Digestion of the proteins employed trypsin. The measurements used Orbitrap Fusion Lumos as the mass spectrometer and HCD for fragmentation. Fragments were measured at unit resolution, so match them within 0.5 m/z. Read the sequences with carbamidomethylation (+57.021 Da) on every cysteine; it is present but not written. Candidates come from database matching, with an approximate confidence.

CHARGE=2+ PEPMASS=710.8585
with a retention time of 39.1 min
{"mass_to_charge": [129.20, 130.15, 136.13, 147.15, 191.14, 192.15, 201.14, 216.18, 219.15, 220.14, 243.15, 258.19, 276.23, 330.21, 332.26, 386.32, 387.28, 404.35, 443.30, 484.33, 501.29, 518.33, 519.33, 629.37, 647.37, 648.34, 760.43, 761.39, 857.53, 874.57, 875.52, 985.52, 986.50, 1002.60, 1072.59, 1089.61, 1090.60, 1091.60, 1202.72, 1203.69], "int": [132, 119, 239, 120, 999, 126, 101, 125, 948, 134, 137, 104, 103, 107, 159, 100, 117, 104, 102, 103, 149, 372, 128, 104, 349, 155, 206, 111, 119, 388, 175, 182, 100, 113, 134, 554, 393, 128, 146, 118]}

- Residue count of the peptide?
  It contains 12 residues.

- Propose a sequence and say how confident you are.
  AFLSQNLENQEK (very strong)

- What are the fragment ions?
  * 191.14 = a2
* 219.15 = b2
* 1089.61 = y9
* 1090.60 = y9 M+1
* 874.57 = y7
* 518.33 = y4
* 647.37 = y5
* 760.43 = y6
* 985.52 = y8-NH3
* 875.52 = y7 M+1
* 332.26 = b3
* 648.34 = y5 M+1
* 501.29 = y4-NH3
* 1202.72 = y10
* 1072.59 = y9-NH3
* 129.20 = y1-H2O
* 147.15 = y1
* 857.53 = y7-NH3
* 1203.69 = y10 M+1
* 387.28 = y3-NH3
* 1002.60 = y8
* 761.39 = y6 M+1
* 258.19 = y2-H2O
* 629.37 = y5-H2O
* 404.35 = y3
* 276.23 = y2
* 201.14 = b2-H2O
* 986.50 = y8-NH3 M+1
* 386.32 = y3-H2O

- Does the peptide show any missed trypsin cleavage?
  No missed cleavages.

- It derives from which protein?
  Paraflagellar rod component, putative (Tb11.01.5100, Q382I7), residues 237 to 248.

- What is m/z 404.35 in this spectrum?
  The m/z 404.35 peak is y3, meaning the last 3 residues (QEK), charge 1+.